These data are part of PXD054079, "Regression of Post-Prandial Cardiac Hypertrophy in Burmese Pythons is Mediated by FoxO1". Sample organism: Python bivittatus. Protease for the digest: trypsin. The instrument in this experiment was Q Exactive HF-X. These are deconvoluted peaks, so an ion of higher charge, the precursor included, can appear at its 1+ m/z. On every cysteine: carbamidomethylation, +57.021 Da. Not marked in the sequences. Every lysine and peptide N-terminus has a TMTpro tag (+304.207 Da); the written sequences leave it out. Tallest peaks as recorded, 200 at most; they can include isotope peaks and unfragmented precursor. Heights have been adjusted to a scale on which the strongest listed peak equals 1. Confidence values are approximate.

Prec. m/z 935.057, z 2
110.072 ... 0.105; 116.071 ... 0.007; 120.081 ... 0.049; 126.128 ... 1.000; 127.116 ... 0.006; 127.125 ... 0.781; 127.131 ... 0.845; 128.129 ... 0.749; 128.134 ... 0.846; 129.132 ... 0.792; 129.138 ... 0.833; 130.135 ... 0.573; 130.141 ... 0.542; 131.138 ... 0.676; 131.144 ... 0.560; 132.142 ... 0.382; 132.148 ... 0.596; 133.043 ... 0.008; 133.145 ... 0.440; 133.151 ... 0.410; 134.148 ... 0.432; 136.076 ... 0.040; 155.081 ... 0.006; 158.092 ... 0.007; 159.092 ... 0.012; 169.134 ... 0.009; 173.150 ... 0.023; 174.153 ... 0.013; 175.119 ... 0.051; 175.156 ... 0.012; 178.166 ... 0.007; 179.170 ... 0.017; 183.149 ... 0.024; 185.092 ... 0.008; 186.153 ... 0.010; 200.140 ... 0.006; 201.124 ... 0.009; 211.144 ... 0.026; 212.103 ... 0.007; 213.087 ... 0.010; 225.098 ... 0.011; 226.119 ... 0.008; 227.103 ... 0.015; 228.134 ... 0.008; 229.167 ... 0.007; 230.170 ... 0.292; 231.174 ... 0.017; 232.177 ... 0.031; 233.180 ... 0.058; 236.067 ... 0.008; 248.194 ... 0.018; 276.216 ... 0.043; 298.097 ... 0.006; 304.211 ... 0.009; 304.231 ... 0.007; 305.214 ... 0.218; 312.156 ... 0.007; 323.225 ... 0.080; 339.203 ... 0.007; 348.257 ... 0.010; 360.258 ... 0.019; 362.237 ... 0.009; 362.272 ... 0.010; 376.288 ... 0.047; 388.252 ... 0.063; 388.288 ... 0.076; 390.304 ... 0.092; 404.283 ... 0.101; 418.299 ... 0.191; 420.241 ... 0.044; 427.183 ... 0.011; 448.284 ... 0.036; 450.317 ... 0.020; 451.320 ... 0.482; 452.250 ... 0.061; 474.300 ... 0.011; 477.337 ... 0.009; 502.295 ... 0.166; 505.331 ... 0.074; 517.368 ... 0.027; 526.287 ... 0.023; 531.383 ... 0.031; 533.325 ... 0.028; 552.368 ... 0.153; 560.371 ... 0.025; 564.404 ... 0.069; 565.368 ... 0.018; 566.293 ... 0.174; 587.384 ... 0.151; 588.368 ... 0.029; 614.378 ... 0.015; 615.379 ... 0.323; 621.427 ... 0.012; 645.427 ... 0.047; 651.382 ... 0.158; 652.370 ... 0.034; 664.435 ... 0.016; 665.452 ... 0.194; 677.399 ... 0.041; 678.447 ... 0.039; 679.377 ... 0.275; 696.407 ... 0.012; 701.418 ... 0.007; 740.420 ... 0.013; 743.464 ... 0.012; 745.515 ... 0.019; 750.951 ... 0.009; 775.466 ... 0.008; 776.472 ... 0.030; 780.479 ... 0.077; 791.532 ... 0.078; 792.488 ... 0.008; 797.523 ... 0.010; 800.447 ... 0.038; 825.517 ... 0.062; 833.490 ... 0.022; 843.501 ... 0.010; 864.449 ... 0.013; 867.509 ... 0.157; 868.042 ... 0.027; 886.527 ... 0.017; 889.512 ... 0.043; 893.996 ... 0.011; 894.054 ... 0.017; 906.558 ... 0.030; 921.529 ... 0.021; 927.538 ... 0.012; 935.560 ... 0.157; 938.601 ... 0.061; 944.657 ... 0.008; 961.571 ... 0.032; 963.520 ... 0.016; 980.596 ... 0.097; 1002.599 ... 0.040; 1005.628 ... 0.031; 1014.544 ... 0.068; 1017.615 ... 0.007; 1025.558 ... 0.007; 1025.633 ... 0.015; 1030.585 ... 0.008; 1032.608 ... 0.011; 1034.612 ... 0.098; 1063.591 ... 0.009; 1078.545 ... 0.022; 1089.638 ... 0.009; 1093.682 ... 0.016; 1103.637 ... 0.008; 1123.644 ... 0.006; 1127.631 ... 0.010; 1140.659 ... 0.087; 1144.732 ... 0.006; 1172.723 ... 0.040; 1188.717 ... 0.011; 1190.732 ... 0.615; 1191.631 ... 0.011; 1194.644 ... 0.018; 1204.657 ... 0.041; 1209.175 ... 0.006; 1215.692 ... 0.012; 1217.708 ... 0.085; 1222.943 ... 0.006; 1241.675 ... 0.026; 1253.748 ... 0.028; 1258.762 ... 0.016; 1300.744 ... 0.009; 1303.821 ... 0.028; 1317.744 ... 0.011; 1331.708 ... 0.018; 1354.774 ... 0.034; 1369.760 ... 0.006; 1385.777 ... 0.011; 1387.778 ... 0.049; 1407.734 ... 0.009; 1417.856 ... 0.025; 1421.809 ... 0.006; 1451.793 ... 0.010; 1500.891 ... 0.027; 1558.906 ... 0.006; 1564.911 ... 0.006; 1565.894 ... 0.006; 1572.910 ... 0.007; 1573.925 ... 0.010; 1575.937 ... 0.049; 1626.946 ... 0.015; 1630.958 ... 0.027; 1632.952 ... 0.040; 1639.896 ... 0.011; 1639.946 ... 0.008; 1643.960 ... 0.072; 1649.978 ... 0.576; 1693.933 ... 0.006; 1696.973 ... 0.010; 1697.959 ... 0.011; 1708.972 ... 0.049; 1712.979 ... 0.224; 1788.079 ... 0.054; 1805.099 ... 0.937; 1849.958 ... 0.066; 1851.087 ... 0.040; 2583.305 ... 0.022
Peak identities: y1 +K (451.320), y2 +T (552.368), y3 +L (665.452), y4 +D (780.479), y5 +S (867.509), y6 +L (980.596), y7 +L (1093.682), y8 +P (1190.732), y9 +I (1303.821), y10 +N (1417.856), b1 +M(+15.99) (452.250), b2 +N (566.293), b3 +I (679.377), b5 +PL (889.512), b6 +L (1002.599), b7 +S (1089.638), b8 +D (1204.657), b9 +L (1317.744), y8-H2O (1172.723), b2-CH4SO (502.295), b3-CH4SO (615.379), b5-CH4SO (825.517), b6-CH4SO (938.601), b7-CH4SO (1025.633), b8-CH4SO (1140.659), b9-CH4SO (1253.748), a3 (651.382), internal PLLSD (526.287), whole tag (305.214), reporter (126.128), reporter (127.125), reporter (127.131), reporter (128.129), reporter (128.134), reporter (129.132), reporter (129.138), reporter (130.135), reporter (130.141), reporter (131.138), reporter (131.144), reporter (132.142), reporter (132.148), reporter (133.145), reporter (133.151), reporter (134.148)
Top hit: M(+15.99)NIPLLSDLTK
How sure: 99%
Formula: C71[13C]14H147N15[15N]4O24S | Share of listed intensity explained: 70% | Backbone bonds with an ion: 10 of 10 | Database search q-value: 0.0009 | Stretches of unproven order: none